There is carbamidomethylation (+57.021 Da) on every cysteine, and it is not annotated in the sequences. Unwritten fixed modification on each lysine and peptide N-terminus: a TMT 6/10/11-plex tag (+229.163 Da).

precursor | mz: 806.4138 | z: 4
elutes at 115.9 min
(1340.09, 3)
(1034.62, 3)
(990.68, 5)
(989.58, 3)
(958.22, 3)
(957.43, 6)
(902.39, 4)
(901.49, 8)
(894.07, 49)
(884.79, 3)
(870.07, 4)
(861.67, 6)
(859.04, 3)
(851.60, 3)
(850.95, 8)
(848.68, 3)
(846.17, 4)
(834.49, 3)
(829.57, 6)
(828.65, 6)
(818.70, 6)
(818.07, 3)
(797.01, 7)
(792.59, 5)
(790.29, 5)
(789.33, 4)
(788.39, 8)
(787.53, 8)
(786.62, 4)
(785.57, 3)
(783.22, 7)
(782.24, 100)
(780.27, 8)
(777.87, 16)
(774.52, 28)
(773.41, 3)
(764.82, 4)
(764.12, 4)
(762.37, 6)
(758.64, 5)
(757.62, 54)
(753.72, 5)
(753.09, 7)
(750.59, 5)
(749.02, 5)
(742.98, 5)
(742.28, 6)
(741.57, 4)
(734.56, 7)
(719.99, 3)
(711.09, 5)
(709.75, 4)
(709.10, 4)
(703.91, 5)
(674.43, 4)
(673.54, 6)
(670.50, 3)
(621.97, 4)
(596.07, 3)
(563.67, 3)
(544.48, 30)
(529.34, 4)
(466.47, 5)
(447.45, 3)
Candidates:
#1 KGSAEGS[Phospho]S[Phospho]DEEGKLVIDEPAK: moderate, 75%
#2 KGS[Phospho]AEGSS[Phospho]DEEGKLVIDEPAK: very weak, 20%
Positional isomers that this scan does not fully resolve.
From protein: Hepatoma-derived growth factor (Hdgf, P51859); Precursor neutral mass: 3221.626 Da
Labelled peaks for the first candidate: [(447.45, "y2"), (544.48, "y3"), (673.54, "y4"), (788.39, "y5"), (901.49, "y6"), (1034.62, "y14^2+"), (850.95, "b17^3+"), (785.57, "b4-17"), (529.34, "b7-98^2+"), (670.50, "b9-98^2+"), (774.52, "a4"), (782.24, "parent-98^4+"), (789.33, "y5 13C"), (902.39, "y6 13C")]

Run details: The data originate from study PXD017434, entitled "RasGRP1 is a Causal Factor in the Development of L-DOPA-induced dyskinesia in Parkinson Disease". Taxon: Mus musculus. Experimental condition: material: striatum; treatment: L-DOPA; extract: phosphopeptide enrichment (Fe-NTA). Proteolytic enzyme: trypsin. MS/MS on Orbitrap Fusion, fragmentation by CID. Low-resolution MS/MS; allow 0.5 m/z on fragment masses.